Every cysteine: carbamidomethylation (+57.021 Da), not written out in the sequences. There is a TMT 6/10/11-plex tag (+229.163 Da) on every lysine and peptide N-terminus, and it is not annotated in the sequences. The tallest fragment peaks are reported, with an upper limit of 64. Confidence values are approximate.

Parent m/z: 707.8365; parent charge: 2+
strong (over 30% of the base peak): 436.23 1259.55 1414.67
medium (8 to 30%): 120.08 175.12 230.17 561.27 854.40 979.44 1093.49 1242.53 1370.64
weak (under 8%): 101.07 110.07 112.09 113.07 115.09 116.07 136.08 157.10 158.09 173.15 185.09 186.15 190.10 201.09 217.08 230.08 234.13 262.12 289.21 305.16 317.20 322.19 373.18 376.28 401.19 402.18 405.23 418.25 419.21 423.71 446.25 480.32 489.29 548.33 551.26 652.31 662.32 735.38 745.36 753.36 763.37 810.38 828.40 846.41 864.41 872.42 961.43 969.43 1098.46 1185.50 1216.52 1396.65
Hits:
1. SEDTTTDNFR [firm]
Elemental formula: C55[13C]4H92N15[15N]O24 | Intensity explained: 74% | Protein match: Uracil phosphoribosyltransferase (upp, A0AAE5ZLC1) | Organism: Cupriavidus necator
Explained peaks: imm R-NH3 = 112.09, imm F = 120.08, y1-NH3 = 158.09, y1 = 175.12, internal DT = 217.08, internal DN = 230.08, tag ion = 230.17, internal NF-CO = 234.13, internal NF = 262.12, a1 = 289.21, y2-NH3 = 305.16, b1 = 317.20, y2 = 322.19, a2 = 418.25, y3-NH3 = 419.21, y3 = 436.23, b2 = 446.25, y4 = 551.26, b3 = 561.27, y5 = 652.31, b4 = 662.32, a5 = 735.38, b5-H2O = 745.36, y6 = 753.36, b5 = 763.37, b6-H2O = 846.41, y7 = 854.40, b6 = 864.41, b7-H2O = 961.43, y8 = 969.43, b7 = 979.44, b8 = 1093.49, y9 = 1098.46, precursor = 1414.67

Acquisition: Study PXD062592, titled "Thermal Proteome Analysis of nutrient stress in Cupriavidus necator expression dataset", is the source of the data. Derived from Cupriavidus necator H16. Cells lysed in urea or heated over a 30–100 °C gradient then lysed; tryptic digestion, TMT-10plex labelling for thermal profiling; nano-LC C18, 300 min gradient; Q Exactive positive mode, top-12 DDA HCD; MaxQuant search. Conditions of this sample: strain: H16; material: cells. Protein cleavage by trypsin. Note that the instrument was Q Exactive. Processing: isotope clusters collapsed and converted to charge 1; other peaks left as measured.